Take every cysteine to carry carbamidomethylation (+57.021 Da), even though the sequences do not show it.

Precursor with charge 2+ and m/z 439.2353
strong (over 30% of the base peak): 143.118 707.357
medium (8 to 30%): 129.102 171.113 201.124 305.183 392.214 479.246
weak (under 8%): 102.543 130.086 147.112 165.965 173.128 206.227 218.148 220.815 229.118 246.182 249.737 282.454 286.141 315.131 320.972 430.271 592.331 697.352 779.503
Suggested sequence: GIDISSSAK 99%
Molecular formula: C36H64N10O15 | Theoretical neutral mass: 876.4553 Da | Precursor error: +0.9 ppm | Backbone bonds with an ion: 7 of 8
Explained peaks: {"129.10": "y1-H2O", "130.09": "y1-NH3", "143.12": "a2", "147.11": "y1", "171.11": "b2", "201.12": "y2-NH3", "218.15": "y2", "229.12": "ID internal", "286.14": "b3", "305.18": "y3", "392.21": "y4", "479.25": "y5", "592.33": "y6", "707.36": "y7"}

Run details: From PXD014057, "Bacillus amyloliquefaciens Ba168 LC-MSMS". The sample was sourced from Bacillus amyloliquefaciens. The sample: strain: Ba168 (CGMCC 6462); material: culture supernatant proteins; medium: inorganic nitrogen medium (glucose, ammonium sulfate); time: 72 h; extract: ammonium sulfate precipitate, tryptic digest. The digestion used trypsin. Spectra from Q Exactive.